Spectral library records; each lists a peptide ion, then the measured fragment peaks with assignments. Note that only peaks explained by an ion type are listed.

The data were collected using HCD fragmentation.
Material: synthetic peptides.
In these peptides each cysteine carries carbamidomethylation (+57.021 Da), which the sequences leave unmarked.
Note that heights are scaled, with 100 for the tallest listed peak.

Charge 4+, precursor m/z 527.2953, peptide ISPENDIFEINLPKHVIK
(120.081,12%)(immonium F) (129.102,4%)(y(1)-H2O) (147.113,4%)(y(1)) (173.128,6%)(a(2))
(201.123,9%)(b(2)) (227.102,3%)(PE internal) (230.077,2%)(ND internal) (249.123,4%)(FE-CO internal)
(260.196,3%)(y(2)) (277.118,6%)(FE internal) (341.145,2%)(PEN internal) (427.218,2%)(b(4))
(446.602,12%)(y(11)^3+) (456.172,34%)(PEND internal) (474.802,2%)(y(8)^2+) (504.244,2%)(FEIN internal)
(531.345,13%)(y(9)^2+) (541.260,4%)(b(5)) (569.257,3%)(PENDI internal) (586.861,3%)(y(10)-H2O^2+)
(595.866,22%)(y(10)^2+) (636.019,16%)(y(16)^3+) (638.281,3%)(b(6)-H2O) (639.262,2%)(b(6)-NH3)
(656.288,31%)(b(6)) (660.398,2%)(y(11)-H2O^2+) (660.890,4%)(y(11)-NH3^2+) (665.033,2%)(y(17)^3+)
(665.365,5%)(y(17)^3+ isotope) (669.400,100%)(y(11)^2+) (721.472,10%)(y(6)) (725.943,3%)(y(12)^2+)
(769.373,5%)(b(7)) (840.479,2%)(y(14)^2+) (840.979,3%)(y(14)^2+ isotope) (948.601,3%)(y(8))
Confidence: secure

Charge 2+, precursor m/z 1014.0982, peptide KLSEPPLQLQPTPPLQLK
(129.102,9%)(y(1)-H2O) (147.112,4%)(y(1)) (242.185,4%)(b(2)) (260.197,7%)(y(2))
(308.196,3%)(PPL internal) (329.218,4%)(b(3)) (370.247,3%)(y(3)-H2O) (371.230,3%)(y(3)-NH3)
(388.254,8%)(y(3)) (430.264,5%)(a(4)) (436.252,11%)(PPLQ internal) (440.249,10%)(b(4)-H2O)
(441.239,3%)(b(4)-NH3) (458.260,57%)(b(4)) (549.339,5%)(PPLQL internal) (555.313,6%)(b(5))
(598.390,6%)(y(5)) (695.444,65%)(y(6)) (747.432,4%)(b(7)-H2O) (765.451,11%)(b(7))
(785.472,100%)(y(14)^2+) (849.996,4%)(y(15)^2+) (875.508,10%)(b(8)-H2O) (884.503,11%)(b(16)^2+)
(885.009,16%)(b(16)^2+ isotope) (893.535,67%)(y(8)) (932.032,4%)(b(17)-H2O^2+) (941.046,20%)(b(17)^2+)
(941.547,27%)(y(17)-NH3^2+) (950.054,7%)(y(17)^2+) (950.555,13%)(y(17)^2+ isotope) (1003.607,3%)(y(9)-H2O)
(1004.583,10%)(y(9)-NH3) (1021.599,11%)(y(9)) (1116.650,2%)(b(10)-H2O) (1117.626,3%)(b(10)-NH3)
(1134.661,48%)(b(10)) (1262.752,7%)(y(11)) (1314.745,5%)(b(12)-H2O) (1315.729,5%)(b(12)-NH3)
(1332.747,39%)(b(12)) (1472.880,9%)(y(13)) (1569.937,53%)(y(14)) (1639.938,5%)(b(15))
(1768.012,3%)(b(16)) (1786.026,3%)(y(16))
Confidence: secure